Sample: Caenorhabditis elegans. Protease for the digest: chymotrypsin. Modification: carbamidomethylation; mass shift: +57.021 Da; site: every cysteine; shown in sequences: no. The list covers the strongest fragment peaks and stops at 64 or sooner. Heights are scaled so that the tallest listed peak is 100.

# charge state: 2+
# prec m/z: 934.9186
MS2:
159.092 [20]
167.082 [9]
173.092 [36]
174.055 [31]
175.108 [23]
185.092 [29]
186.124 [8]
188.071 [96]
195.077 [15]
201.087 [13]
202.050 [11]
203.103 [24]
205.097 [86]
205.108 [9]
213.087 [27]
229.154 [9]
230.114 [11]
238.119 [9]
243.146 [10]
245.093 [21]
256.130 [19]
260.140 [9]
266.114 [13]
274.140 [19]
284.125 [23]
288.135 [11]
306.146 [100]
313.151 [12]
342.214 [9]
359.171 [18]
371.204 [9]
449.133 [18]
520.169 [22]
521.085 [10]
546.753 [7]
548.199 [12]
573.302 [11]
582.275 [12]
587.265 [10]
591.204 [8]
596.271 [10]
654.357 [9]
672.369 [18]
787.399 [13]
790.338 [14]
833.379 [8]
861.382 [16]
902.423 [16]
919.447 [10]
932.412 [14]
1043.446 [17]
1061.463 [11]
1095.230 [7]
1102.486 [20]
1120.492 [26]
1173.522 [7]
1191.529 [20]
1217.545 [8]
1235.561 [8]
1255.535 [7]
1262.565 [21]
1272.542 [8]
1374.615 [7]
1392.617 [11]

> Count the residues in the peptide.
17 residues.

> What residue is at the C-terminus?
Tryptophan (W)

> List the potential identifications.
TTQGGKVDDW(+31.99)AAETATW
Match confidence: good, 90%

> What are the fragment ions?
159.092: W immonium | 173.092: TA internal | 175.108: a2 | 185.092: b2-H2O | 186.124: GK internal | 201.087: AE internal | 203.103: b2 | 205.097: y1 | 230.114: TQ internal | 243.146: GGK internal | 256.130: TAT-H2O internal | 274.140: TAT internal | 288.135: y2-H2O | 306.146: y2 | 313.151: b3-H2O | 342.214: GGKV internal | 359.171: y3-H2O | 371.204: QGGK internal | 449.133: DDW(+31.99) internal | 520.169: DDW(+31.99)A internal | 548.199: VDDW(+31.99) internal | 573.302: b6 | 587.265: b11-H2O^2 | 596.271: b11^2 | 654.357: b7-H2O | 672.369: b7 | 787.399: b8 | 902.423: b9 | 1102.486: b10-H2O | 1120.492: b10 | 1173.522: b11-H2O | 1191.529: b11 | 1262.565: b12

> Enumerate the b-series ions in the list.
b2, b6, b7, b8, b9, b10, b11 and b12.